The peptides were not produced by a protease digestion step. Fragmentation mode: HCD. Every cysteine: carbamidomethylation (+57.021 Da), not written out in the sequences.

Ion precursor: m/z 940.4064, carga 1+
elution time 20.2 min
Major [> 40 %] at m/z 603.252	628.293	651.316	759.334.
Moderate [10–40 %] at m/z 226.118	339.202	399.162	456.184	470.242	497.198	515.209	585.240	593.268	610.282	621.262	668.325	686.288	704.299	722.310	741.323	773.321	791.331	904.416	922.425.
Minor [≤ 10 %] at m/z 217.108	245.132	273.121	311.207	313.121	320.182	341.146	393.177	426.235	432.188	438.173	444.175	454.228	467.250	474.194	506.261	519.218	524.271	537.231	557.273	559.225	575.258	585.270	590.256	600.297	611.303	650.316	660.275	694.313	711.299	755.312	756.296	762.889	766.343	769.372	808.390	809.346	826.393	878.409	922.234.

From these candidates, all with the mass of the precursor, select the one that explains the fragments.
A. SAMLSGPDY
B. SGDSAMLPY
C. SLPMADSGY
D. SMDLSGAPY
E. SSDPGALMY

Best fit: E
Matches (b and y ions) = 1 for A, 1 for B, 1 for C, 1 for D and 7 for E.

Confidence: very strong
Fragment annotation: 226.12 internal PGA, 313.12 y2+, 339.20 internal PGAL, 341.15 internal DPGA, 444.18 b5+, 470.24 internal PGALM, 497.20 b6-H2O+, 515.21 b6+, 600.30 a7+, 610.28 b7-H2O+, 628.29 b7+, 651.32 y6+, 741.32 b8-H2O+, 759.33 b8+, 766.34 y7+
Probably mixed in: GGGTGSGFTSL (1+, m/z 940.44): 273.12 b4+, 320.18 y3+, 467.25 y4+, 474.19 b7+, 524.27 y5+, 611.30 y6+, 621.26 b8+, 668.33 y7+, 722.31 b9+, 769.37 y8+, 809.35 b10+, 826.39 y9+